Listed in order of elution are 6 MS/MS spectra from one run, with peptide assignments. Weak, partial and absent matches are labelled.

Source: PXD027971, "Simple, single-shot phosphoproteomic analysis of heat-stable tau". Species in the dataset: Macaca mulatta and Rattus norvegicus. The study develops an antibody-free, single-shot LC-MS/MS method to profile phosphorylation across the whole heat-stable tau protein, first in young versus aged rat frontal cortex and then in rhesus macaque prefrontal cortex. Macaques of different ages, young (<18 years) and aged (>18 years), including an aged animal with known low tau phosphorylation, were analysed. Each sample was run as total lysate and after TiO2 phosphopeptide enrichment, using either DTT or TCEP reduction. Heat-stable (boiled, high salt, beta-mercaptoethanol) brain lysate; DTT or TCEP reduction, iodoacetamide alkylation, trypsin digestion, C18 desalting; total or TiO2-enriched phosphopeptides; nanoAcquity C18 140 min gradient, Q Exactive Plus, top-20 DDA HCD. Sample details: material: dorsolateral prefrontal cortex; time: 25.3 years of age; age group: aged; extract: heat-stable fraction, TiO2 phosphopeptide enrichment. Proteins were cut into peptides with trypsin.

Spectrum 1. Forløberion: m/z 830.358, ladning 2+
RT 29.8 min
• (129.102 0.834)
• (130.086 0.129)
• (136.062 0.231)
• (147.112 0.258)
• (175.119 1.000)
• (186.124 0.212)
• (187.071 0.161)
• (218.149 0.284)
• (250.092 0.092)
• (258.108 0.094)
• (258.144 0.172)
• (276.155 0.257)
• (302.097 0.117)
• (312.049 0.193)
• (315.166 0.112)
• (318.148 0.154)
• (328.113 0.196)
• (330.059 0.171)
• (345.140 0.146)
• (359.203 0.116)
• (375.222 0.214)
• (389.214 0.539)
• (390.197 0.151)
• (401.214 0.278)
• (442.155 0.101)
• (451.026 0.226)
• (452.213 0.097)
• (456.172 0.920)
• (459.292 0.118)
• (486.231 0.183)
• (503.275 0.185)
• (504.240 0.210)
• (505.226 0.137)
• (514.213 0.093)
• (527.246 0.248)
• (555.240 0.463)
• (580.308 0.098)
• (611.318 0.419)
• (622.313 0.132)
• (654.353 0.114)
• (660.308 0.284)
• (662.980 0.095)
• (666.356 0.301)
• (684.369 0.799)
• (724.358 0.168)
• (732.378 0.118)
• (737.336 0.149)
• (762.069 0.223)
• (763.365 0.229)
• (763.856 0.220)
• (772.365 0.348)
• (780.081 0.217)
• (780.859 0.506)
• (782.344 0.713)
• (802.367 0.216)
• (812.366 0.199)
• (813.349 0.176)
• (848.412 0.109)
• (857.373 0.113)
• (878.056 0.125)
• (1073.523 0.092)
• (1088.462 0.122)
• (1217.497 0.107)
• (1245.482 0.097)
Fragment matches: y1-H2O at 129.102, y1-NH3 at 130.086, y1 at 147.112, b2 at 187.071, y2 at 218.149, b3 at 258.108, y3-H2O at 315.166, y4 at 390.197, y5 at 505.226, y12 at 1217.497
Sequence: ADAGKDAN[Deamidated]NPAEDGDAK, probability 0.45 or ADAGKDANN[Deamidated]PAEDGDAK, probability 0.25
The peaks do not settle the modification site.

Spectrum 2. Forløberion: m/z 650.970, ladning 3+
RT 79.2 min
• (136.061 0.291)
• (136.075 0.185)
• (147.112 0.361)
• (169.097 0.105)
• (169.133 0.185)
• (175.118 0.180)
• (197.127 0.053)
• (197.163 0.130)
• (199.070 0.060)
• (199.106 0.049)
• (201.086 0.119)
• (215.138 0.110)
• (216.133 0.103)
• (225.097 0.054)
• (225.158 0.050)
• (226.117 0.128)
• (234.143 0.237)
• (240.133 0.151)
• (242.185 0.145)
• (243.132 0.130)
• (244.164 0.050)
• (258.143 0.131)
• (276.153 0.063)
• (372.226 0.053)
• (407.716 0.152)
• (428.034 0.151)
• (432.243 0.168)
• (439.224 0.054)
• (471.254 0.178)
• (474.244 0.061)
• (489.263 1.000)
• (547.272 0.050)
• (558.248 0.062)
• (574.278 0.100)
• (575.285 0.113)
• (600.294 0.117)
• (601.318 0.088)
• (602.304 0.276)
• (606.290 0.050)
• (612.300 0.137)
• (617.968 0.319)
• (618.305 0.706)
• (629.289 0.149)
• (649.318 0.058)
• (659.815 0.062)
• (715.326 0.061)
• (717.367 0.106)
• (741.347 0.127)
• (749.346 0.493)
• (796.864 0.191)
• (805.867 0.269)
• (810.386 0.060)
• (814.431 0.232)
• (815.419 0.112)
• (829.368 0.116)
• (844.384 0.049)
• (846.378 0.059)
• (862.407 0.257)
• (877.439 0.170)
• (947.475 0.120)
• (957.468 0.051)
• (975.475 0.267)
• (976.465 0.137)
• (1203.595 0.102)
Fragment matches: immonium Y at 136.075, y1 at 147.112, internal LE-CO at 215.138, y2-H2O at 216.133, b2-NH3 at 225.158, y2 at 234.143, internal GSL-H2O at 240.133, b2 at 242.185, internal LE at 243.132, internal GSL at 258.143, y8²⁺ at 439.224, y5-H2O at 471.254, y5 at 489.263, y6-H2O at 600.294, y12-H3PO4²⁺ at 602.304, prec-H3PO4³⁺ at 617.968, y6 at 618.305, b5 at 649.318, y13-H3PO4²⁺ at 659.815, y14-H3PO4²⁺ at 741.347, y7 at 749.346, y15-H3PO4²⁺ at 805.867, y16-H3PO4²⁺ at 862.407, y8 at 877.439, b9-H3PO4 at 975.475, y12-H3PO4 at 1203.595
Sequence: KLEYDS[Phospho]GSLKMEPGTSK at M+1, probability 0.55 or KLEYDSGS[Phospho]LKMEPGTSK at M+1, probability 0.45
The peaks do not settle the modification site.

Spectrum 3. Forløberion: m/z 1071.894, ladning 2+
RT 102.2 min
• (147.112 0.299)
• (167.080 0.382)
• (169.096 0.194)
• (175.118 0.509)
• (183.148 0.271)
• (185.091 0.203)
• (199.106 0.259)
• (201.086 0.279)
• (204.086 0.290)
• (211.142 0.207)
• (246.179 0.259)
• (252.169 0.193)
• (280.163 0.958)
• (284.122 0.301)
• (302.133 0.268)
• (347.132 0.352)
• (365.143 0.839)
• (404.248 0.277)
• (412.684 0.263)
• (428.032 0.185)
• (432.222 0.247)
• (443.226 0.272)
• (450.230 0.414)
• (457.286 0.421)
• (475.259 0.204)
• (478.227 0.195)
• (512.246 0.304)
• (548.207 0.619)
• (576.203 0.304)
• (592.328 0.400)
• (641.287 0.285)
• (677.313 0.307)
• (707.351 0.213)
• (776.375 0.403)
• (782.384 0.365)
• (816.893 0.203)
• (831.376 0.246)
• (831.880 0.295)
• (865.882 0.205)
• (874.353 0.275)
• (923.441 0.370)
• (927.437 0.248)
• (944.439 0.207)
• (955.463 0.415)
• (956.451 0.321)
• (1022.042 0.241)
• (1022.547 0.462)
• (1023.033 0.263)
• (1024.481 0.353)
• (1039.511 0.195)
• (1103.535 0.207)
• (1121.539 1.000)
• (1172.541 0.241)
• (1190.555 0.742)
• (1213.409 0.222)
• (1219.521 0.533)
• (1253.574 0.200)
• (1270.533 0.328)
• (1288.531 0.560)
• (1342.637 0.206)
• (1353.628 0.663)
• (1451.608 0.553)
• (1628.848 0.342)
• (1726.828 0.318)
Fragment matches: y1 at 147.112, y2 at 246.179, y4 at 404.248, b5-H2O at 576.203, y6 at 592.328, y7 at 707.351, y8-H3PO4 at 776.375, y15-H3PO4²⁺ at 831.376, y15-H3PO4²⁺ M+1 at 831.880, y8 at 874.353, y9-H3PO4 at 923.441, y10-H3PO4 at 1024.481, y11-H3PO4 at 1121.539, y11 at 1219.521, y12-H3PO4 at 1288.531, y13-H3PO4 at 1451.608
Sequence: ESS[Phospho]PLYS[Phospho]PTFS[Phospho]DSTSAVK, probability 0.75 or ES[Phospho]SPLYS[Phospho]PTFS[Phospho]DSTSAVK, probability 0.25
The peaks do not settle the modification site.

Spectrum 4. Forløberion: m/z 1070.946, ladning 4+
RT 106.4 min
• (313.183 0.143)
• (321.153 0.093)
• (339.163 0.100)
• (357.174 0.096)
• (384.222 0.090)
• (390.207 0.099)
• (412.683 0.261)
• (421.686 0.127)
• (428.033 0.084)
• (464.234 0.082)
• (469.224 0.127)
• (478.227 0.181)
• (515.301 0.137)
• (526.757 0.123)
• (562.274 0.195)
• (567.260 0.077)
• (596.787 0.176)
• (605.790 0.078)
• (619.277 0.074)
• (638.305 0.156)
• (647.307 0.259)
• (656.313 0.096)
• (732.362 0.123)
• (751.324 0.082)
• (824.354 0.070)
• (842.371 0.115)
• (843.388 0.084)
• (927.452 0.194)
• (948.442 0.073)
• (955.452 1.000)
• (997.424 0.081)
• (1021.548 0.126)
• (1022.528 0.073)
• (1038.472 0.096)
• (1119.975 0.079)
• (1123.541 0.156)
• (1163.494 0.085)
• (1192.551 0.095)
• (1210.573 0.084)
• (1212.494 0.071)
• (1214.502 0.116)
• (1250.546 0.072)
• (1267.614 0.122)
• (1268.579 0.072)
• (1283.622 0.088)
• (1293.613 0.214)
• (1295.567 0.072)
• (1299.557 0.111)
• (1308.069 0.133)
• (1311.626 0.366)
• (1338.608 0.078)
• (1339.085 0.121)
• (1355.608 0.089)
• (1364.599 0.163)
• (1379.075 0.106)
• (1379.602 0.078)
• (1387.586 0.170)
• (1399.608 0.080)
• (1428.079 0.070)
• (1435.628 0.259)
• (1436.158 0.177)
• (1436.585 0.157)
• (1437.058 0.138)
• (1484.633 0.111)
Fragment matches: nothing assigned
Sequence: none found

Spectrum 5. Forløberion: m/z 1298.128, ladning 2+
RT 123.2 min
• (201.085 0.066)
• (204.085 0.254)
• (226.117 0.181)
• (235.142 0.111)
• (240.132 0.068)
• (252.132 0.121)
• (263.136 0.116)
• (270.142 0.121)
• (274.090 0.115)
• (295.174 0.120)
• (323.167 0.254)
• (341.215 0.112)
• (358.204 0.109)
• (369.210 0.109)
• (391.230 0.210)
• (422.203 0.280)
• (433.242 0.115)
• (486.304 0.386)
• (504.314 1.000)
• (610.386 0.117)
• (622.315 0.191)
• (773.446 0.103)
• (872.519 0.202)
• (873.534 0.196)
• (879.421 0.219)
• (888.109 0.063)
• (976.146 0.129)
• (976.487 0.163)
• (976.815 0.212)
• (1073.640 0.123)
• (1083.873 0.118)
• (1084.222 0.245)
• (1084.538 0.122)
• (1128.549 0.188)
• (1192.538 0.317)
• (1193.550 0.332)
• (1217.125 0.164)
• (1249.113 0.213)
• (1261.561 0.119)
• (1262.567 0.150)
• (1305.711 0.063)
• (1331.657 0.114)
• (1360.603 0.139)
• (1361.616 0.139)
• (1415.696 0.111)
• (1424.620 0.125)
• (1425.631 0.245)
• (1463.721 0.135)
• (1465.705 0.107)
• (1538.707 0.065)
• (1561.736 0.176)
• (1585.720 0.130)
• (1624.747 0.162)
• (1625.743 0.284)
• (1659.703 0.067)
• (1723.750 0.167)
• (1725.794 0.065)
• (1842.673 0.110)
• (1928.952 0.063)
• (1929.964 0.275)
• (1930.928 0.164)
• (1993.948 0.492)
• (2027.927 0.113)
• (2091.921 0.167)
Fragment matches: a2 at 235.142, internal PTA-H2O at 252.132, b2 at 263.136, internal PTA at 270.142, y3-CH4SO at 358.204, internal PTAV at 369.210, b3 at 391.230, y3 at 422.203, b4-H2O at 486.304, b4 at 504.314, y5 at 622.315, b7 at 773.446, b8 at 872.519, y7 at 879.421, y10-CH4SO at 1128.549, y10 at 1192.538, y10 M+1 at 1193.550, y11-H3PO4 at 1261.561, y11-H3PO4 M+1 at 1262.567, y12-H3PO4 at 1424.620, y12-H3PO4 M+1 at 1425.631, y14-H3PO4 at 1624.747, y14-H3PO4 M+1 at 1625.743
Sequence: VYKLPTAVSLYS[Phospho]PTDEQSIM[Oxidation]QK at M+1, probability 0.95

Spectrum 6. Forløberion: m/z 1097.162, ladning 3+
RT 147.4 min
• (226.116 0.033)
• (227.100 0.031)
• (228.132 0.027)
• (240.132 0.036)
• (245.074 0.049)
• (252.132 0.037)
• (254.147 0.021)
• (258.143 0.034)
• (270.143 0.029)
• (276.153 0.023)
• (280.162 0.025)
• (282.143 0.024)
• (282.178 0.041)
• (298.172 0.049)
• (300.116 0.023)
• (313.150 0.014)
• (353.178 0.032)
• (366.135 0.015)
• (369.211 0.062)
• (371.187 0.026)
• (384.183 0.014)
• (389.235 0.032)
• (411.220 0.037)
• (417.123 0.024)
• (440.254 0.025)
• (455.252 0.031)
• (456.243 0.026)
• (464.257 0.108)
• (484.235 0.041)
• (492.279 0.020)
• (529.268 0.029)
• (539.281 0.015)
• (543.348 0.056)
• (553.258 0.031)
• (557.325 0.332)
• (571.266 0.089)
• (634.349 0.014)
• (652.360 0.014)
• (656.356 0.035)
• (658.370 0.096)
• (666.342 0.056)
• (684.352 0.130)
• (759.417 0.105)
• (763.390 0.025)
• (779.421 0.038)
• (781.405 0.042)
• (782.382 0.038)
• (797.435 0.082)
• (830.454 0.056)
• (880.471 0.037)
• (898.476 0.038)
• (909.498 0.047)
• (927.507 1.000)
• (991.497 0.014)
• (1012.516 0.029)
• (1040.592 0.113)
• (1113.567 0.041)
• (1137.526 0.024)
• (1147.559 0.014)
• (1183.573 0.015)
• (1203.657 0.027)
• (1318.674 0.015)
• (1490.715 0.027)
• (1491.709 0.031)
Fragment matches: internal DE at 245.074, internal PAT-H2O at 252.132, y2-H2O at 258.143, internal PAT at 270.143, y2 at 276.153, b3-H2O at 280.162, internal PLA at 282.178, b3 at 298.172, b4 at 369.211, internal PATT at 371.187, y3 at 389.235, internal PALE at 411.220, internal DEGD at 417.123, y9-H2O²⁺ at 455.252, b5 at 456.243, y9²⁺ at 464.257, internal PLASD at 484.235, internal PATTPA at 539.281, b6-H2O at 553.258, y5 at 557.325, b6 at 571.266, a7 at 656.356, y6 at 658.370, b7-H2O at 666.342, b7 at 684.352, y7 at 759.417, b8-H2O at 779.421, b8 at 797.435, y8 at 830.454, b9-H2O at 880.471, b9 at 898.476, y9-H2O at 909.498, y9 at 927.507, b10 at 1012.516, y10 at 1040.592, b11 at 1113.567, b12-NH3 at 1183.573, y11 at 1203.657, y12 at 1318.674, y14 at 1490.715, y14 M+1 at 1491.709
Sequence: SPLASDILTNTSGS[Phospho]MDEGDDYLPATTPALEK, probability 0.65 or SPLASDILTNTS[Phospho]GSMDEGDDYLPATTPALEK, probability 0.30
The peaks do not settle the modification site.